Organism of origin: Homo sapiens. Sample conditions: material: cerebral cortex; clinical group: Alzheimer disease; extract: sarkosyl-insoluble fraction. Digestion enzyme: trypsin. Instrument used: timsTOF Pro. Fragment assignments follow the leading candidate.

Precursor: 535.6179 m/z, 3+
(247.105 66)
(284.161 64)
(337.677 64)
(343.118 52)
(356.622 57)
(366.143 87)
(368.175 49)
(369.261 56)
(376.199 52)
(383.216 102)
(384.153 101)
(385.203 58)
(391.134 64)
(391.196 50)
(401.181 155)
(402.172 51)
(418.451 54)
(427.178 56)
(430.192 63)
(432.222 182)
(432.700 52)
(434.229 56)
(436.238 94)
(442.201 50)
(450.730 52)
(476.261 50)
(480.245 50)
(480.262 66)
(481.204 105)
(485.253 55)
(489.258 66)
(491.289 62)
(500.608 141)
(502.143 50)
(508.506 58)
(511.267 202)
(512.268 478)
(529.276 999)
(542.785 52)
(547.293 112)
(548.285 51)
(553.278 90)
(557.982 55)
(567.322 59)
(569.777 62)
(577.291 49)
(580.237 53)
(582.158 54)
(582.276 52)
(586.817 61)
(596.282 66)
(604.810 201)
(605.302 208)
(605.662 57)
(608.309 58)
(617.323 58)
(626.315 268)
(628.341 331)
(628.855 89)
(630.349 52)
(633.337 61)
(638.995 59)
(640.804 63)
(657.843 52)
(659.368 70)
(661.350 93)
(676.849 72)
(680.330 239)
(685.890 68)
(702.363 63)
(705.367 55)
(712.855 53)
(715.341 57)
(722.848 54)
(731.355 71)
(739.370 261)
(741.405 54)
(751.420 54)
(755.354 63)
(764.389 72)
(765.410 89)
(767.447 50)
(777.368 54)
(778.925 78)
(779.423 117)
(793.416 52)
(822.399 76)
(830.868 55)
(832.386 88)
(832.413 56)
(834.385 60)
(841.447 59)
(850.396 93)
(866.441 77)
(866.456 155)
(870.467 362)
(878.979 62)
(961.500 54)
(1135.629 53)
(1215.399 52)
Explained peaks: 432.22 [y5] | 529.28 [y6] | 628.34 [y7] | 765.41 [y8] | 866.44 [y9] | 547.29 [y11++] | 604.81 [y12++] | 661.35 [y13++] | 284.16 [b3] | 512.27 [b5] | 626.32 [b6] | 489.26 [b9++] | 608.31 [b6-H2O] | 430.19 [int. SLDN]
Candidates, best first:
- (+26)-IGSLDNITHVPGGGNK (85%)
- something else (15%)
Modified residues: an acetaldehyde adduct on the N-terminus
Monoisotopic mass: 1603.8318 Da
Error: +0.0 ppm
Share of listed intensity explained: 32%
Bond coverage: 9 of 15
Protein match: Microtubule-associated protein tau (MAPT, P10636)